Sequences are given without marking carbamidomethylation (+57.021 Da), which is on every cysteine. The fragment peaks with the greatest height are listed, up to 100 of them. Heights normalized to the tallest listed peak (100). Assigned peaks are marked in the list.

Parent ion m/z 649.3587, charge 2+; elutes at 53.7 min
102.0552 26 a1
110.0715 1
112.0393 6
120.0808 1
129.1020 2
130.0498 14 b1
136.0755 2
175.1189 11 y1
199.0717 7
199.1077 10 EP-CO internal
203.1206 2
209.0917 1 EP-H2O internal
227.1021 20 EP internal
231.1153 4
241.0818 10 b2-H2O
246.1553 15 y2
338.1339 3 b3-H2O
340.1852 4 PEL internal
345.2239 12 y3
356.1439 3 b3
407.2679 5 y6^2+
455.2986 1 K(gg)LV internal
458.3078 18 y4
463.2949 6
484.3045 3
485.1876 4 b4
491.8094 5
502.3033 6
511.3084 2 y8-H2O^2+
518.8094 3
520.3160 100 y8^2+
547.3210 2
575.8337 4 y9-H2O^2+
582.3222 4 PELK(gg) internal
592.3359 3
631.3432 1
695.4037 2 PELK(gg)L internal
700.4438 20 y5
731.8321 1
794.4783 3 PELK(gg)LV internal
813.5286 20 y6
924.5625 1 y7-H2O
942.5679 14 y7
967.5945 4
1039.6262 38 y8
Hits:
1) (ac)-SEPELK(gg)LVAR - confident, 99%
Monoisotopic mass: 1296.7038 Da
Precursor error: -0.7 ppm
Intensity explained: 86%
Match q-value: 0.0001
Protein's organism: Mus musculus

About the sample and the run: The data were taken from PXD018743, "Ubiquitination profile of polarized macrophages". Organism: Mus musculus. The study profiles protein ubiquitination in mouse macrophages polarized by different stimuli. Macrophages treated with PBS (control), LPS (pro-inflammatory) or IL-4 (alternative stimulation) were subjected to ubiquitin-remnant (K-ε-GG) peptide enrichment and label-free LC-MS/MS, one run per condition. Digestion was done with trypsin. For these measurements the instrument was Q Exactive and fragmentation was done by HCD.